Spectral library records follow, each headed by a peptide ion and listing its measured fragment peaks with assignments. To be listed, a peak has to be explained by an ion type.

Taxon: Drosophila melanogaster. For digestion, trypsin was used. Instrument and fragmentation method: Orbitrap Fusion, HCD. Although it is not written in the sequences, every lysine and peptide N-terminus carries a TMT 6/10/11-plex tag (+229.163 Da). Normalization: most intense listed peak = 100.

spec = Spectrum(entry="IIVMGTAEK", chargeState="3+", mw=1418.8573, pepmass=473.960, ions=[
    (141.066,3,"GT-H2O internal"),
    (145.097,5,"TA-CO internal"),
    (155.082,2,"TA-H2O internal"),
    (159.077,2,"GT internal"),
    (173.092,6,"TA internal"),
    (189.069,2,"MG internal"),
    (201.087,2,"AE internal"),
    (230.170,27,"cleaved tag"),
    (244.158,5,"y2-H2O^2"),
    (315.259,13,"a1"),
    (343.254,42,"b1"),
    (358.711,4,"y5-H2O^2"),
    (359.249,1,"y1-NH3"),
    (376.276,58,"y1"),
    (428.344,7,"a2"),
    (456.338,86,"b2"),
    (487.308,14,"y2-H2O"),
    (505.319,69,"y2"),
    (527.412,9,"a3"),
    (555.407,100,"b3"),
    (558.345,2,"y3-H2O"),
    (576.356,33,"y3"),
    (658.453,2,"a4"),
    (659.394,1,"y4-H2O"),
    (677.404,4,"y4"),
    (686.448,21,"b4"),
    (716.415,12,"y5-H2O"),
    (734.426,10,"y5"),
    (743.470,22,"b5"),
    (816.523,2,"a6"),
    (826.507,9,"b6-H2O"),
    (844.518,3,"b6"),
    (847.456,4,"y6-H2O"),
    (865.467,1,"y6")
])
Est. probability: 99%